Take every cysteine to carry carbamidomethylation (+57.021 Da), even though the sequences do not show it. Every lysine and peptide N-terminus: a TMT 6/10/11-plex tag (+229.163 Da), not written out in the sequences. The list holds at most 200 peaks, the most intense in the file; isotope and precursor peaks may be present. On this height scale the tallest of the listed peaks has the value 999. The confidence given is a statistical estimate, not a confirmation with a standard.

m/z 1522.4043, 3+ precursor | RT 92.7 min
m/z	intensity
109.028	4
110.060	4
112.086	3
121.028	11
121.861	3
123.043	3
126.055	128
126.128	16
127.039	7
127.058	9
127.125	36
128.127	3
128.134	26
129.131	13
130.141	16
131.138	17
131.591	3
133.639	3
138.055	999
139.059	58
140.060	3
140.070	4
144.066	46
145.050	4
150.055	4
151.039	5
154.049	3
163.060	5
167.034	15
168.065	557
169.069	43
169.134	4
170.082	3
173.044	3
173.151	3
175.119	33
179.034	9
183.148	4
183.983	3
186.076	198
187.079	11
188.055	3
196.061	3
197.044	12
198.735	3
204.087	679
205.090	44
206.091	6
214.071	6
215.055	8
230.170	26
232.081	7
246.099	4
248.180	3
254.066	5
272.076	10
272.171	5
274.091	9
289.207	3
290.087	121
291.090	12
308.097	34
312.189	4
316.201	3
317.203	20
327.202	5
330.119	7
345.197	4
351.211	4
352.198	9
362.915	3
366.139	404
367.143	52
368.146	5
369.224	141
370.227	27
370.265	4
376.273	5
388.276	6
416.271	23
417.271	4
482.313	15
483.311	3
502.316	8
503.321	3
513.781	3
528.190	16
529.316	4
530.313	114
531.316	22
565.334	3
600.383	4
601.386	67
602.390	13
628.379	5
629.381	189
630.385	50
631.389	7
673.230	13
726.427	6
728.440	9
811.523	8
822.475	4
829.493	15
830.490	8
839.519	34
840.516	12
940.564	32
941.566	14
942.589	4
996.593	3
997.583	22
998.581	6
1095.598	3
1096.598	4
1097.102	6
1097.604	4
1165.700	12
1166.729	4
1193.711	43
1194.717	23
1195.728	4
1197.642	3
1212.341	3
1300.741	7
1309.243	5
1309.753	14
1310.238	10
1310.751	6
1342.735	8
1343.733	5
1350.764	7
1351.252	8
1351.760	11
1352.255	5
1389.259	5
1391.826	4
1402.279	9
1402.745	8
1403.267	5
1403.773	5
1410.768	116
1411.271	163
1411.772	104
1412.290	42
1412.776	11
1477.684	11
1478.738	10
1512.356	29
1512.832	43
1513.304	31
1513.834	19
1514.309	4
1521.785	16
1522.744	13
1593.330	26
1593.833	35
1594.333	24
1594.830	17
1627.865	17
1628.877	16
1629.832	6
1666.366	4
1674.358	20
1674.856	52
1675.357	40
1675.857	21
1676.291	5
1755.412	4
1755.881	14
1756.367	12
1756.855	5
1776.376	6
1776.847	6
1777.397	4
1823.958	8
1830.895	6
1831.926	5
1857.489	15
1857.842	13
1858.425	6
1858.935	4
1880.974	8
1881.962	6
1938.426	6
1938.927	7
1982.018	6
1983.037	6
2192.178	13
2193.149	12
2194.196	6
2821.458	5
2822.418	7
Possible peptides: unidentified
Observed mass: 4564.191 Da

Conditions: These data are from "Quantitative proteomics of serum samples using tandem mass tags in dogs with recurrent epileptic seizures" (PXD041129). The sample under study is from Canis lupus. The sample: material: serum. Digestion: trypsin. These spectra were measured on Q Exactive.